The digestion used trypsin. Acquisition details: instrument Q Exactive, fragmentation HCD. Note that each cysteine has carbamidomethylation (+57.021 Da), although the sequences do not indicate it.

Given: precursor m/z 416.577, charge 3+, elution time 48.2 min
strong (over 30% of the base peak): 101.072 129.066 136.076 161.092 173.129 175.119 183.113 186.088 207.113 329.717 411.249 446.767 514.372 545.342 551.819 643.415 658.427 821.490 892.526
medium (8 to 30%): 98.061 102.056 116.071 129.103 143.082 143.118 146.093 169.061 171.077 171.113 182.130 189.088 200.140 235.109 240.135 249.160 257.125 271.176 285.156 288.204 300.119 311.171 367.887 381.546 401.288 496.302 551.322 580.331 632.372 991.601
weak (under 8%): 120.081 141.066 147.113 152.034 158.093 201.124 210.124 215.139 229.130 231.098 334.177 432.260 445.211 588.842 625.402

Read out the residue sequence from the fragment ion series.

The precursor ion at m/z 416.577 carries charge 3+, so its neutral mass is 1246.709 Da.

In the y series, reading runs from the C-terminus and begins at water plus a proton (19.018):
y1 175.119: +156.101 = R
y2 288.204: +113.085 = L/I
y4 545.342: +257.138 = maybe E + K, or R + T; order not shown
y5 658.427: +113.085 = L/I
y6 821.490: +163.063 = Y
y7 892.526: +71.036 = A
y8 991.601: +99.075 = V
Last y ion to whole peptide (MH+): 256.12 = maybe Q + Q

b series from the N-terminal end, starting value H+ (1.007):
b? 129.066: +128.059 = maybe Q, or A + G; order not shown
b? 257.125: +128.059 = Q

Reading, N- to C-terminus: [128.059 Da]QVAYL[257.138 Da]LR (unresolved stretches are given as masses). L is written for L/I.

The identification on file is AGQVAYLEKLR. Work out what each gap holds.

Gap 128.059 -> AG (128.059)
Gap 257.138 -> EK (257.138)
Total: 1246.703 Da calculated, 1246.709 Da from the precursor.

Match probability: 99%
Matched peaks: a2+ at 101.072, imm. E at 102.056, b2+ at 129.066, imm. Y at 136.076, int(VA-CO) at 143.118, y1-NH3+ at 158.093, int(VA) at 171.113, y1+ at 175.119, int(GQ) at 186.088, y3-NH3++ at 200.140, int(AY-CO) at 207.113, a3+ at 229.130, int(AY) at 235.109, b3+ at 257.125, y2-NH3+ at 271.176, int(GQV) at 285.156, y2+ at 288.204, y5++ at 329.717, int(VAY) at 334.177, y6++ at 411.249, y7++ at 446.767, y8++ at 496.302, y4+ at 545.342, y9-H2O++ at 551.322, y9-NH3++ at 551.819, y10-NH3++ at 580.331, y10++ at 588.842, y5+ at 658.427, y6+ at 821.490, y7+ at 892.526, y8+ at 991.601